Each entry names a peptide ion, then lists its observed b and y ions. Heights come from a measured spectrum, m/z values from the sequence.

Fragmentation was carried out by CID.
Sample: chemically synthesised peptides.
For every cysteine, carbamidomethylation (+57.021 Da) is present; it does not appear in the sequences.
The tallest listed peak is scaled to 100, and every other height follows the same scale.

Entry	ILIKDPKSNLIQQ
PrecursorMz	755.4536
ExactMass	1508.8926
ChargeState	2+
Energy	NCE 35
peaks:
mz 227.175, I 8, ion b2
mz 275.135, I 7, ion y2
mz 340.259, I 7, ion b3
mz 340.721, I 3, ion b6 2+
mz 388.219, I 4, ion y3
mz 468.354, I 8, ion b4
mz 501.303, I 3, ion y4
mz 505.306, I 3, ion b9 2+
mz 521.780, I 3, ion y9 2+
mz 561.848, I 3, ion b10 2+
mz 583.381, I 67, ion b5
mz 585.828, I 13, ion y10 2+
mz 615.346, I 1, ion y5
mz 618.390, I 8, ion b11 2+
mz 642.370, I 25, ion y11 2+
mz 680.434, I 3, ion b6
mz 682.419, I 67, ion b12 2+
mz 698.912, I 11, ion y12 2+
mz 702.378, I 8, ion y6
mz 808.529, I 7, ion b7
mz 830.473, I 3, ion y7
mz 895.561, I 3, ion b8
mz 927.526, I 100, ion y8
mz 1009.604, I 11, ion b9
mz 1042.553, I 28, ion y9
mz 1122.688, I 12, ion b10
mz 1170.648, I 11, ion y10
mz 1235.772, I 45, ion b11
mz 1283.732, I 3, ion y11
mz 1363.831, I 7, ion b12

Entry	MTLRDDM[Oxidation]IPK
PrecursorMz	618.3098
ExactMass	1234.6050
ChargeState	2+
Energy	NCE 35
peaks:
mz 233.095, I 1, ion b2
mz 244.166, I 52, ion y2
mz 357.250, I 4, ion y3
mz 440.189, I 13, ion b7 2+
mz 445.724, I 2, ion y7 2+
mz 496.731, I 3, ion b8 2+
mz 502.281, I 6, ion b4
mz 504.285, I 31, ion y4
mz 545.257, I 9, ion b9 2+
mz 552.790, I 5, ion y9 2+
mz 732.334, I 52, ion b6
mz 734.339, I 5, ion y6
mz 879.370, I 12, ion b7
mz 890.440, I 1, ion y7
mz 992.454, I 100, ion b8
mz 1089.507, I 3, ion b9

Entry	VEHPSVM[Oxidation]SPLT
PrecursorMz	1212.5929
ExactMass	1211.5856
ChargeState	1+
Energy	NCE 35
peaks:
mz 366.177, I 2, ion b3
mz 550.262, I 4, ion b5
mz 564.270, I 2, ion y5
mz 649.330, I 24, ion b6
mz 750.370, I 4, ion y7
mz 796.366, I 27, ion b7
mz 847.423, I 100, ion y8
mz 883.398, I 37, ion b8
mz 980.451, I 2, ion b9
mz 984.482, I 39, ion y9
mz 1093.535, I 62, ion b10
mz 1113.525, I 2, ion y10

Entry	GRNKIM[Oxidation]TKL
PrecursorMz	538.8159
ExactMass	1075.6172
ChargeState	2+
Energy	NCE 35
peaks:
mz 260.197, I 4, ion y2
mz 328.173, I 1, ion b3
mz 361.245, I 3, ion y3
mz 409.221, I 2, ion b7 2+
mz 432.255, I 9, ion y7 2+
mz 456.268, I 5, ion b4
mz 473.269, I 100, ion b8 2+
mz 508.280, I 7, ion y4
mz 569.352, I 5, ion b5
mz 621.364, I 1, ion y5
mz 716.387, I 7, ion b6
mz 817.435, I 2, ion b7
mz 863.502, I 1, ion y7

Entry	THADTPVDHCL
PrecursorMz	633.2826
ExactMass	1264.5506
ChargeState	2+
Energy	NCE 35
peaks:
mz 239.114, I 51, ion b2
mz 292.133, I 16, ion y2
mz 310.151, I 20, ion b3
mz 425.178, I 23, ion b4
mz 429.191, I 18, ion y3
mz 487.720, I 10, ion b9 2+
mz 526.226, I 25, ion b5
mz 544.218, I 16, ion y4
mz 567.735, I 54, ion b10 2+
mz 582.759, I 31, ion y10 2+
mz 623.278, I 1, ion b6
mz 722.347, I 11, ion b7
mz 740.340, I 44, ion y6
mz 837.374, I 17, ion b8
mz 841.387, I 32, ion y7
mz 956.414, I 33, ion y8
mz 974.433, I 14, ion b9
mz 1027.451, I 100, ion y9

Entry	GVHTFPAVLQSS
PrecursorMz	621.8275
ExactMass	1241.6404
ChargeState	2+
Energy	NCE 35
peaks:
mz 193.082, I 2, ion y2
mz 294.156, I 1, ion b3
mz 321.140, I 4, ion y3
mz 395.204, I 2, ion b4
mz 405.219, I 3, ion b8 2+
mz 434.225, I 12, ion y4
mz 461.761, I 16, ion b9 2+
mz 525.790, I 27, ion b10 2+
mz 533.293, I 5, ion y5
mz 542.272, I 9, ion b5
mz 543.783, I 3, ion y10 2+
mz 569.306, I 100, ion b11 2+
mz 593.317, I 33, ion y11 2+
mz 604.330, I 26, ion y6
mz 701.383, I 8, ion y7
mz 710.362, I 5, ion b7
mz 809.430, I 42, ion b8
mz 848.451, I 1, ion y8
mz 922.515, I 21, ion b9
mz 1050.573, I 16, ion b10

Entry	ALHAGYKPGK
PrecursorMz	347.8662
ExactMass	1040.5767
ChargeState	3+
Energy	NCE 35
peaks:
mz 147.113, I 6, ion y1
mz 151.097, I 2, ion y3 2+
mz 185.128, I 9, ion b2
mz 296.676, I 4, ion y5 2+
mz 301.187, I 19, ion y3
mz 307.158, I 2, ion b6 2+
mz 322.187, I 5, ion b3
mz 325.187, I 5, ion y6 2+
mz 360.706, I 9, ion y7 2+
mz 371.206, I 4, ion b7 2+
mz 393.224, I 2, ion b4
mz 429.282, I 100, ion y4
mz 448.243, I 19, ion b9 2+
mz 450.246, I 2, ion b5
mz 485.777, I 11, ion y9 2+
mz 592.345, I 1, ion y5
mz 613.309, I 10, ion b6
mz 649.367, I 3, ion y6
mz 720.404, I 1, ion y7

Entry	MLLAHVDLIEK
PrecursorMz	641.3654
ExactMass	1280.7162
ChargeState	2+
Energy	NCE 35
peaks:
mz 245.132, I 31, ion b2
mz 276.155, I 44, ion y2
mz 358.216, I 31, ion b3
mz 389.239, I 65, ion y3
mz 390.707, I 5, ion b7 2+
mz 427.243, I 37, ion y7 2+
mz 429.253, I 10, ion b4
mz 447.249, I 1, ion b8 2+
mz 462.761, I 29, ion y8 2+
mz 502.324, I 40, ion y4
mz 503.791, I 12, ion b9 2+
mz 519.303, I 73, ion y9 2+
mz 566.312, I 24, ion b5
mz 568.313, I 3, ion b10 2+
mz 575.845, I 28, ion y10 2+
mz 617.350, I 36, ion y5
mz 665.380, I 19, ion b6
mz 716.419, I 50, ion y6
mz 780.407, I 29, ion b7
mz 853.478, I 100, ion y7
mz 893.491, I 18, ion b8
mz 924.515, I 81, ion y8
mz 1006.575, I 27, ion b9
mz 1037.599, I 46, ion y9
mz 1135.618, I 26, ion b10
mz 1150.683, I 5, ion y10

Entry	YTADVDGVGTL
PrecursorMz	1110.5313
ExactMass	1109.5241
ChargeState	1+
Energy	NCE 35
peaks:
mz 446.261, I 5, ion y5
mz 451.182, I 6, ion b4
mz 550.251, I 11, ion b5
mz 561.288, I 17, ion y6
mz 660.356, I 7, ion y7
mz 665.278, I 37, ion b6
mz 722.299, I 24, ion b7
mz 775.383, I 13, ion y8
mz 821.368, I 100, ion b8
mz 846.420, I 6, ion y9
mz 878.389, I 22, ion b9
mz 979.437, I 63, ion b10

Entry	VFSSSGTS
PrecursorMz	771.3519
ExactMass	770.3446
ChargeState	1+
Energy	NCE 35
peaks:
mz 247.144, I 5, ion b2
mz 334.176, I 8, ion b3
mz 351.151, I 8, ion y4
mz 421.208, I 20, ion b4
mz 438.183, I 25, ion y5
mz 508.240, I 30, ion b5
mz 525.215, I 61, ion y6
mz 565.262, I 34, ion b6
mz 666.309, I 100, ion b7
mz 672.284, I 28, ion y7

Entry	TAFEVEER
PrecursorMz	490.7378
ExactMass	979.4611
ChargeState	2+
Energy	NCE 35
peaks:
mz 173.092, I 24, ion b2
mz 175.119, I 3, ion y1
mz 304.162, I 9, ion y2
mz 320.160, I 12, ion b3
mz 404.695, I 80, ion y6 2+
mz 433.204, I 21, ion y3
mz 440.214, I 2, ion y7 2+
mz 449.203, I 15, ion b4
mz 532.273, I 30, ion y4
mz 548.271, I 9, ion b5
mz 661.315, I 33, ion y5
mz 677.314, I 4, ion b6
mz 806.357, I 2, ion b7
mz 808.384, I 100, ion y6
mz 879.421, I 1, ion y7

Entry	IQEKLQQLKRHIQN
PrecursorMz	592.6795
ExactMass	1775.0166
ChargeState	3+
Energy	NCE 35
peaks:
mz 242.150, I 8, ion b2
mz 261.119, I 1, ion y2
mz 371.193, I 3, ion b3
mz 434.748, I 1, ion b7 2+
mz 454.775, I 1, ion y7 2+
mz 491.290, I 1, ion b8 2+
mz 499.287, I 3, ion b4
mz 511.262, I 5, ion y4
mz 518.804, I 2, ion y8 2+
mz 555.338, I 24, ion b9 2+
mz 582.833, I 2, ion y9 2+
mz 612.372, I 1, ion b5
mz 633.388, I 2, ion b10 2+
mz 639.375, I 13, ion y10 2+
mz 667.363, I 3, ion y5
mz 701.917, I 13, ion b11 2+
mz 703.423, I 15, ion y11 2+
mz 740.430, I 1, ion b6
mz 758.460, I 21, ion b12 2+
mz 767.944, I 100, ion y12 2+
mz 795.458, I 2, ion y6
mz 822.489, I 11, ion b13 2+
mz 831.974, I 11, ion y13 2+
mz 868.489, I 1, ion b7
mz 908.542, I 1, ion y7
mz 981.573, I 1, ion b8